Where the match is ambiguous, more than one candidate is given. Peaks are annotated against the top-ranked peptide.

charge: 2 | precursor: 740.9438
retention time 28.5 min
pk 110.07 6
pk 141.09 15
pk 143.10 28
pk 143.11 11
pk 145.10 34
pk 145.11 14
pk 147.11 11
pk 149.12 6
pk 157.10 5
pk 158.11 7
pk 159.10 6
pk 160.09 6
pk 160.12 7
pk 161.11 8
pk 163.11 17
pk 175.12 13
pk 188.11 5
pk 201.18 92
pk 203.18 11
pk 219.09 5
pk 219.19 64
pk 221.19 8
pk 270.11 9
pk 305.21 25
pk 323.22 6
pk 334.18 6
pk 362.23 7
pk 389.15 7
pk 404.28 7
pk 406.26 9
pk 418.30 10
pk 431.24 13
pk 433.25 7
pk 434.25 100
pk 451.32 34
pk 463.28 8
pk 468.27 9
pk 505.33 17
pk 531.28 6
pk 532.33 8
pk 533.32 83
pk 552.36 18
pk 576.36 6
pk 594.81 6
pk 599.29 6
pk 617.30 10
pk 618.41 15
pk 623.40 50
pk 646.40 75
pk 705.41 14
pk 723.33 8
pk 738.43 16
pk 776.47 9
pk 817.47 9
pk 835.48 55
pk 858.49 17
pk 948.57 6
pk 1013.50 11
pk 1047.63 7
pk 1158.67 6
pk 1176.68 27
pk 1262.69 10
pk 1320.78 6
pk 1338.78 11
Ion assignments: {"a1": 406.26, "b1": 434.25, "y1": 451.32, "a2": 505.33, "b2": 533.32, "y2": 552.36, "a3": 618.41, "y3": 623.40, "b3": 646.40, "y4": 738.43, "y5-H2O": 817.47, "y5": 835.48, "b5": 858.49, "y6": 948.57, "y7": 1047.63}
Candidates:
1) [iTRAQ8plex]-EVLPN[Deamidated]ATK[iTRAQ8plex] | high, 99%
Modifications: an iTRAQ 8-plex tag on the N-terminus, deamidation on N5 and an iTRAQ 8-plex tag on K8 | Precursor error: -1.9 ppm | Matched intensity: 44% | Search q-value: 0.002 | From protein: Hsc70-interacting protein (C7M84_013305, A0A423SW82) | Location: 193-200

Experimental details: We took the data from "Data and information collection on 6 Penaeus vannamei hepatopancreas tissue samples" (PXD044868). The sample material stems from Penaeus vannamei. Conditions of this sample: material: hepatopancreas; treatment: white spot syndrome virus infection; time: 12 h post infection. enzyme=trypsin. The mass spectrometer used for acquisition was Q Exactive HF.